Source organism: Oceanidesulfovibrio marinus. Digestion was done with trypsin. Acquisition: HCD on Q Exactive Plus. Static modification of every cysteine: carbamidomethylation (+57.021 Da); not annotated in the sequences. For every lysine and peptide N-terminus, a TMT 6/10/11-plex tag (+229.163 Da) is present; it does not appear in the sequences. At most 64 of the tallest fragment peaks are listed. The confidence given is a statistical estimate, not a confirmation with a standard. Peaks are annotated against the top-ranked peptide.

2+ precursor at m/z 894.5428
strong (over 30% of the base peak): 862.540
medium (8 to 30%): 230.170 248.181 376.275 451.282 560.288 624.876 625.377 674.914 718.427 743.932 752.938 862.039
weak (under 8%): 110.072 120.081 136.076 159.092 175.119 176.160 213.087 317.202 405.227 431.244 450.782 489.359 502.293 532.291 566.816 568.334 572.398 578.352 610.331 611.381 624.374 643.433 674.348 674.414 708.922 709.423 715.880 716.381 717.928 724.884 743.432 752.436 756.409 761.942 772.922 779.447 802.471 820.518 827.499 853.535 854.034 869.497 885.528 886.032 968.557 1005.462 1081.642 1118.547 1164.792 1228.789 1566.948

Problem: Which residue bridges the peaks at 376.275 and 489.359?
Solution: The distance between the peaks is 113.084, which fits the residue mass of leucine or isoleucine (L/I), 113.084.

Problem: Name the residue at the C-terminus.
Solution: K (lysine).

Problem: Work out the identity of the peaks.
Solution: y1 376.275; y2 489.359; y5 820.518; y9 1228.789; b1 317.202; b2 431.244; b3 560.288; b5 756.409; b6 869.497; b7 968.557; b8 1081.642; y3-CH4SO 572.398; y4-CH4SO 643.433; y9-CH4SO 1164.792; a3 532.291; prec-CH4SO++ 862.540; prec-H2O++ 885.528; prec-NH3++ 886.032; whole tag 230.170

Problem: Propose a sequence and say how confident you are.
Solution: SNEPVIVLAM[Oxidation]LK (very strong, 99%)